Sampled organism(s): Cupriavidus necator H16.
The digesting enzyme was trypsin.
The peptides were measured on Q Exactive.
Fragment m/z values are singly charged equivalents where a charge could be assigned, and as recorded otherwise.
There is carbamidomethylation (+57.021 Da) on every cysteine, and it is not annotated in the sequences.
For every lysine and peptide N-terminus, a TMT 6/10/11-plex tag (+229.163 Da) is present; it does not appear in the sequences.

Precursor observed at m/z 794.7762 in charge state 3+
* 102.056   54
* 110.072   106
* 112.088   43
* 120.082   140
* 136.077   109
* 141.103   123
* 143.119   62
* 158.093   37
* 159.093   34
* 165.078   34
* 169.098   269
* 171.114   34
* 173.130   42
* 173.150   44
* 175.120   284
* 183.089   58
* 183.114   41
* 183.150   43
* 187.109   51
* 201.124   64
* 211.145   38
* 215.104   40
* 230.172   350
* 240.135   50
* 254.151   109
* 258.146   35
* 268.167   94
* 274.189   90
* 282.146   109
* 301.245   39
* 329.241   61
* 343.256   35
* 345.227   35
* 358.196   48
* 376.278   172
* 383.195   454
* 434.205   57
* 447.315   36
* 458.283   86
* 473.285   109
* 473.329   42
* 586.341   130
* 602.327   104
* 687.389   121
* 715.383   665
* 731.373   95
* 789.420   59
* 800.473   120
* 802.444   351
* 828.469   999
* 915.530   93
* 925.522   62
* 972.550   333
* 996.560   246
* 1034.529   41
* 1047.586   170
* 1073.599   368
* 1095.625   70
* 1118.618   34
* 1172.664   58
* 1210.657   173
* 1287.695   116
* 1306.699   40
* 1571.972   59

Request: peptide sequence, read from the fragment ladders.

Since the precursor at m/z 794.7762 has charge 3+, its neutral mass is 2381.307 Da.

The y ladder begins at 19.018 (water plus a proton) and is read from the C-terminus:
y1 175.120: +156.102 = R
y2 274.189: +99.069 = V
y3 345.227: +71.038 = A
y4 473.285: +128.058 = Q
y5 602.327: +129.042 = E
y7 802.444: +200.117 = perhaps L/I + S, or T + V (order unknown)
y8 915.530: +113.086 = L/I
y9 972.550: +57.020 = G
y10 1073.599: +101.049 = T
y11 1172.664: +99.065 = V
y12 1287.695: +115.031 = D
Last y -> MH+ (whole peptide): 1094.62 = unidentified residues

b ladder, starting at 1.007 for a proton, read from the N-terminus:
b1 329.241: +328.234 = V with the terminal +229.16
b2 458.283: +129.042 = E
b3 586.341: +128.058 = Q
b4 715.383: +129.042 = E
b5 828.469: +113.086 = L/I
b6 925.522: +97.053 = P
b7 996.560: +71.038 = A
b8 1095.625: +99.065 = V
b9 1210.657: +115.032 = D

What the steps support is VEQELPAVDVTGL<gap 200.117>EQAVR; they leave the rest open. Each L may be isoleucine.

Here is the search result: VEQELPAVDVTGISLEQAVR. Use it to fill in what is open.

200.117 = SL (calculated 200.116)
The peptide's calculated mass is 2381.300 Da.

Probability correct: 0.99
Peak assignments: 102.056 immonium E | 112.088 immonium R-NH3 | 141.103 internal-PA-CO | 143.119 internal-AV-CO | 158.093 y1-NH3 | 169.098 internal-PA | 171.114 internal-AV | 173.130 internal-VT-CO | 175.120 y1 | 183.114 internal-VT-H2O | 183.150 internal-LP-CO | 187.109 internal-VD-CO | 201.124 internal-VT | 211.145 internal-LP | 215.104 internal-VD | 230.172 cleaved tag | 240.135 internal-VTG-H2O | 258.146 internal-VTG | 268.167 internal-PAV | 274.189 y2 | 301.245 a1 | 329.241 b1 | 345.227 y3 | 383.195 internal-PAVD | 458.283 b2 | 473.285 y4 | 586.341 b3 | 602.327 y5 | 687.389 a4 | 715.383 b4 | 800.473 a5 | 802.444 y7 | 828.469 b5 | 915.530 y8 | 925.522 b6 | 972.550 y9 | 996.560 b7 | 1073.599 y10 | 1095.625 b8 | 1172.664 y11 | 1210.657 b9 | 1287.695 y12